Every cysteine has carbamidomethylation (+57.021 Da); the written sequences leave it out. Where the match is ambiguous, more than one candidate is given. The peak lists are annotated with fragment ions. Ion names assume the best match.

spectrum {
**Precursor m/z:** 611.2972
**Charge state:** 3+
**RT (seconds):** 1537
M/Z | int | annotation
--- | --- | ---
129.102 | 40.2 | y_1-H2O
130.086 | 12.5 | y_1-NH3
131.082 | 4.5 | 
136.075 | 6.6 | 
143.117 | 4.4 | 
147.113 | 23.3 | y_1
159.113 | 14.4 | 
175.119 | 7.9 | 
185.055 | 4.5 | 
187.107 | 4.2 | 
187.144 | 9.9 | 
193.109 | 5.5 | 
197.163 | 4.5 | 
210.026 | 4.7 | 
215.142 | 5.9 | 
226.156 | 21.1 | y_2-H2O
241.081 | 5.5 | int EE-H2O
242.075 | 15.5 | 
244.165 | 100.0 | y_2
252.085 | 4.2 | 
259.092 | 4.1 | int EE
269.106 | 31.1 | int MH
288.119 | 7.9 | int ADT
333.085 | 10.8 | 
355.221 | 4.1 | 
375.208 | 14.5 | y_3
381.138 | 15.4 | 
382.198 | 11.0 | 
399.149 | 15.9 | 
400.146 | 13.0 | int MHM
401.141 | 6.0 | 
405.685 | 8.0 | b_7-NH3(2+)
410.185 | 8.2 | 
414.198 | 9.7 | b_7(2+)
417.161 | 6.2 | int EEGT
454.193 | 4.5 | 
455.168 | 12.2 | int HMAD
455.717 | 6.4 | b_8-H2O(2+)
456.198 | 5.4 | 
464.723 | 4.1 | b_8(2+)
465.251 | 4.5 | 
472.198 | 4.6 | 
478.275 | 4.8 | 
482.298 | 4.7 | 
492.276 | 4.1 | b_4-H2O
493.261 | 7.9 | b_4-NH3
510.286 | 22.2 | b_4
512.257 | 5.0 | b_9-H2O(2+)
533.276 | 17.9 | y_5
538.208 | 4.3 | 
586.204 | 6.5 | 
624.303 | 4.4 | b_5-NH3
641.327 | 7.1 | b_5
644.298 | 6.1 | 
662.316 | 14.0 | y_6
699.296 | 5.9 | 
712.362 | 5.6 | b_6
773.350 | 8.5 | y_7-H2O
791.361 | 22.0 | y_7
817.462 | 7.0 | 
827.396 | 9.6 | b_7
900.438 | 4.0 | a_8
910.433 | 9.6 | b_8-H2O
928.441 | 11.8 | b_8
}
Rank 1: KLMHMADTIEEGTMPK (secure)
Mods: none
Calculated monoisotopic mass: 1830.8678 Da
Protein match: Guanine nucleotide-binding protein G(t) subunit alpha-1 (Gnat1, P20612)
Position in protein: 102-117
Precursor neutral mass: 1830.870 Da

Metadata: The sample originates from Mus musculus. Peptides were produced with trypsin as the protease. Instrument and fragmentation method: LTQ Orbitrap Velos, HCD.